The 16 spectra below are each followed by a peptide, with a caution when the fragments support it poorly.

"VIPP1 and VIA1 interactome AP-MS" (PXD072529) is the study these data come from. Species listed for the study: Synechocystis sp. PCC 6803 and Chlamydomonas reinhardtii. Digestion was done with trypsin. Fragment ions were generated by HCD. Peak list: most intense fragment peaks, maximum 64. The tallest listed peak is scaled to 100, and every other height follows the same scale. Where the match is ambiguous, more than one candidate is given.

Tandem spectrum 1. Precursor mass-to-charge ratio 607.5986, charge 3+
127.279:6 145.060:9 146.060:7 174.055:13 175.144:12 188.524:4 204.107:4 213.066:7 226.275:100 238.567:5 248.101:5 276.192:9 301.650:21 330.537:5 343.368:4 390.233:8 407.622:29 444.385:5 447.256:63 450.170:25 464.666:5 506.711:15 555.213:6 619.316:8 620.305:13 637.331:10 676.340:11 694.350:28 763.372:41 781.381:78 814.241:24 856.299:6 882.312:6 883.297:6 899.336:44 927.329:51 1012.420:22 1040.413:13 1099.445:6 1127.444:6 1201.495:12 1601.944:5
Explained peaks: none made
Shortlist: not identified
Measured neutral mass: 1819.774 Da

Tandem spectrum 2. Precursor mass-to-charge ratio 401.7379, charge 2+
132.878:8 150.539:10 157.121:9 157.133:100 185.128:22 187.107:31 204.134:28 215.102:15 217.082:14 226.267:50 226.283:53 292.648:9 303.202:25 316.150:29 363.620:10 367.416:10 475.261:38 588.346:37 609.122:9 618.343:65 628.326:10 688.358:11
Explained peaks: y2+ at 204.134 | y3+ at 303.202 | y6+ at 618.343 | b2+ at 185.128 | y2-NH3+ at 187.107 | a2+ at 157.133 | internal SE at 217.082 | internal SEV at 316.150
Shortlist:
#1 ALSEVVGK	60%
Measured neutral mass: 801.461 Da

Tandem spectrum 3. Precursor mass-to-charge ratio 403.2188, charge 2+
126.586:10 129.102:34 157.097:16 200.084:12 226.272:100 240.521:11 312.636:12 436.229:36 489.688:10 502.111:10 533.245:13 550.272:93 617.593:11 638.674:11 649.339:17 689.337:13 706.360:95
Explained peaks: y6+ at 649.339 | y7+ at 706.360 | b2+ at 157.097 | y7-NH3+ at 689.337 | a2+ at 129.102
Shortlist:
#1 VGAFANAR	60%
Measured neutral mass: 804.423 Da

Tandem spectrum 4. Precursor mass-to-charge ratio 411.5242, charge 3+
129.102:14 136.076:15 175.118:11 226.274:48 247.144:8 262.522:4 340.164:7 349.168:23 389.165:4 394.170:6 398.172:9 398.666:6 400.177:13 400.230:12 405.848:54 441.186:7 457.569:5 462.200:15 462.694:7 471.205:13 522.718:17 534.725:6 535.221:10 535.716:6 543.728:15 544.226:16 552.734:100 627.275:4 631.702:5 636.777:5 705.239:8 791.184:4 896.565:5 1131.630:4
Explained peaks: none made
Shortlist: no reliable match
Measured neutral mass: 1231.551 Da

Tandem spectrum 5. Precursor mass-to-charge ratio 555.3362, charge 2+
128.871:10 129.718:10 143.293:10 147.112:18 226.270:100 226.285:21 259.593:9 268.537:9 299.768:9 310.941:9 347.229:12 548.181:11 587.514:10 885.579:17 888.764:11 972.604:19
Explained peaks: y1+ at 147.112 | y3+ at 347.229 | y9+ at 885.579 | y10+ at 972.604
Shortlist:
#1 HSALVIAASLK	90%
Molecular formula: C50H88N14O14
Measured neutral mass: 1108.658 Da

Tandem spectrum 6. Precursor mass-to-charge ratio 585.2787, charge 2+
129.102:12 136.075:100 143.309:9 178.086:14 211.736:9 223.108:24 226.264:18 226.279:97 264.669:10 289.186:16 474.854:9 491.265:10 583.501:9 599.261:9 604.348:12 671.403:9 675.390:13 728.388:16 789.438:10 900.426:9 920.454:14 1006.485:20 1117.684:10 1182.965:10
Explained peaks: none made
Shortlist: no peptide assigned
Measured neutral mass: 1168.543 Da

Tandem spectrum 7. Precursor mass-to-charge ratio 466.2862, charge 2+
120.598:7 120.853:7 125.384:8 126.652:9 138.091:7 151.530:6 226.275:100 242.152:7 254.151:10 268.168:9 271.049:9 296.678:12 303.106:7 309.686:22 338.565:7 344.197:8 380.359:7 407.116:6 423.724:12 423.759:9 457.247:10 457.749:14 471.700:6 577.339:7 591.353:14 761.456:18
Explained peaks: none made
Shortlist: unknown
Measured neutral mass: 930.558 Da

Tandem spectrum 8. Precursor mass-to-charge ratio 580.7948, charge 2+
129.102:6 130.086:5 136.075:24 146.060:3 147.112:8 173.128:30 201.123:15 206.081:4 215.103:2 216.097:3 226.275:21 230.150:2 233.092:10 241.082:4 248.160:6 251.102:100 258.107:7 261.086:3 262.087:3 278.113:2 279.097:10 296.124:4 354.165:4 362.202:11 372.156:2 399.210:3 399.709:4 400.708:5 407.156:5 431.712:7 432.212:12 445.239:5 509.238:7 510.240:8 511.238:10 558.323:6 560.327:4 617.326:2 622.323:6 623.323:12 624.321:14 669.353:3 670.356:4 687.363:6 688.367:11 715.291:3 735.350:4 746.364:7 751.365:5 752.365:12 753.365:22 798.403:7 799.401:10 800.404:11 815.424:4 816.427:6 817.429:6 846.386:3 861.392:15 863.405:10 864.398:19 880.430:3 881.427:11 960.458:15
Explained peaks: y1+ at 147.112 | y5+ at 617.326 | y6+ at 746.364 | y7+ at 861.392 | y8+ at 960.458 | b2+ at 201.123 | y1-H2O+ at 129.102 | y1-NH3+ at 130.086 | a2+ at 173.128
Shortlist:
#1 SLVDEQENVK	85%
Molecular formula: C48H81N13O20
Measured neutral mass: 1159.575 Da

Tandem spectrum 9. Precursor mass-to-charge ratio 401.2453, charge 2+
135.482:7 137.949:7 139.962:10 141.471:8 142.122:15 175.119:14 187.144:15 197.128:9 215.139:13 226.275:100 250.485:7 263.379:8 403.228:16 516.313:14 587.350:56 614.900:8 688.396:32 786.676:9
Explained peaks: y1+ at 175.119 | y3+ at 403.228 | y4+ at 516.313 | y5+ at 587.350 | y6+ at 688.396 | b2+ at 215.139 | b2-H2O+ at 197.128 | a2+ at 187.144
Shortlist:
#1 LTAIVER	95%
Molecular formula: C35H64N10O11
Measured neutral mass: 800.476 Da

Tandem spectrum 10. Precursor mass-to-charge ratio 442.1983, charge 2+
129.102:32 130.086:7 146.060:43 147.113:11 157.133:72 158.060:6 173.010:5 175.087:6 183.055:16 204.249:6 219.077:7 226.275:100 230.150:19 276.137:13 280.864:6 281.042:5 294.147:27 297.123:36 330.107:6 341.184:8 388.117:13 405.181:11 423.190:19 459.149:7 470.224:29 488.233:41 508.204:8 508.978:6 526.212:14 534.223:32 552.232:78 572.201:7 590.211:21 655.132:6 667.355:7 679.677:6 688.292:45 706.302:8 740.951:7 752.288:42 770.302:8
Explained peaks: none made
Shortlist: none found
Measured neutral mass: 882.382 Da

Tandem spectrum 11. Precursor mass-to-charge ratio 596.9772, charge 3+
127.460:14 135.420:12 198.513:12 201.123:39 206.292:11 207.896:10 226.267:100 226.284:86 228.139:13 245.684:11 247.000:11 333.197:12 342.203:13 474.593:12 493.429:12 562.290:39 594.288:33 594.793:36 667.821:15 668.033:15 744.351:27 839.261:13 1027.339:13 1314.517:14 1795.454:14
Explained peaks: y7+ at 744.351 | y11++ at 594.288 | y12++ at 667.821 | b3+ at 342.203 | y11-CH4SO++ at 562.290 | a2+ at 201.123 | y11++ 13C at 594.793
Shortlist:
#1 EVLLFPAM[Oxidation]KPEEQGGK	85%
Molecular formula: C80H129N19O25S
Measured neutral mass: 1787.910 Da

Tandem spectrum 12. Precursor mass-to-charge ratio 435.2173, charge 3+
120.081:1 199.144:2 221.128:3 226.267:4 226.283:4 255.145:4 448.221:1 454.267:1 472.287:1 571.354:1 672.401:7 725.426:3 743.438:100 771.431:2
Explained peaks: none made
Shortlist: no peptide assigned
Measured neutral mass: 1302.630 Da

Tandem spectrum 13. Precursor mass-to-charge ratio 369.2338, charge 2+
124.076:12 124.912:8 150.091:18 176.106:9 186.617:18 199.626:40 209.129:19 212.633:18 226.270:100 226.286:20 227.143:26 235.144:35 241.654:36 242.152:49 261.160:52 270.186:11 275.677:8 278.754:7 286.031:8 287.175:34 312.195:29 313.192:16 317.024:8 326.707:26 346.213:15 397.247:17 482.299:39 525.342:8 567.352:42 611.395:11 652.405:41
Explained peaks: none made
Shortlist: unknown
Measured neutral mass: 736.453 Da

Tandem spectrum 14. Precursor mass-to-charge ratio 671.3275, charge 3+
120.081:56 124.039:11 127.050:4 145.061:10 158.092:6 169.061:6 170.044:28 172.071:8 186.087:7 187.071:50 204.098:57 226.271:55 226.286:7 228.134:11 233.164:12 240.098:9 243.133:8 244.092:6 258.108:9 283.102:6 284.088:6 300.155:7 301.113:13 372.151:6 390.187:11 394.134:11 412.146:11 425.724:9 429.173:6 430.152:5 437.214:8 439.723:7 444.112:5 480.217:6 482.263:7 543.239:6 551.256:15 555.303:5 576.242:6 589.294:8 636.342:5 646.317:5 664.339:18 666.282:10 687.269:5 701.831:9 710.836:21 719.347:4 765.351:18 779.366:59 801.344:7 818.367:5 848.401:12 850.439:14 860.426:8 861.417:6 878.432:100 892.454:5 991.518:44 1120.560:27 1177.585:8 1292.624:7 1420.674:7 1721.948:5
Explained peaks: none made
Shortlist: unassigned
Measured neutral mass: 2010.961 Da

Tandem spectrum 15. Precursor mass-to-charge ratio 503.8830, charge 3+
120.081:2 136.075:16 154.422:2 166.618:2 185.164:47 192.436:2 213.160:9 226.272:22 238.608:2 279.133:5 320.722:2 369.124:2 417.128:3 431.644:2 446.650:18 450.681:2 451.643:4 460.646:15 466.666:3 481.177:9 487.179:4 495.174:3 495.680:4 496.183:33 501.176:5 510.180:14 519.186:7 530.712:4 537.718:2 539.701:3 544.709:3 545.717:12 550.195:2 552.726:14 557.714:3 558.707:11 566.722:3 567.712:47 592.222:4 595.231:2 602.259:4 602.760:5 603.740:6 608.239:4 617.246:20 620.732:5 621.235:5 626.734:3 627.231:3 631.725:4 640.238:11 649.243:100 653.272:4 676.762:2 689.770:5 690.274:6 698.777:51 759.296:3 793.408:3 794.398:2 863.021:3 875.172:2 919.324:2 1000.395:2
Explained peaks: none made
Shortlist: unidentified
Measured neutral mass: 1508.627 Da

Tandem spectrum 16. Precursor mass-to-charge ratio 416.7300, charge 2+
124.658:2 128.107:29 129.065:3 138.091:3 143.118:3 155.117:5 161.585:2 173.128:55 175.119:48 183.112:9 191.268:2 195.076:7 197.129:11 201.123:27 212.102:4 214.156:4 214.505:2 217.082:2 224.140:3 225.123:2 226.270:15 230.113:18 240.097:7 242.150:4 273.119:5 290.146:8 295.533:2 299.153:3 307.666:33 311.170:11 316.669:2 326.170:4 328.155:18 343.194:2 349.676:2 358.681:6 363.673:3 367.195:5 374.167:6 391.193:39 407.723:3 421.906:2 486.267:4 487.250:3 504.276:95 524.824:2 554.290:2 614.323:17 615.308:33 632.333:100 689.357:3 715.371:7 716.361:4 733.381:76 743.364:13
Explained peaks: none made
Shortlist: no peptide assigned
Measured neutral mass: 831.445 Da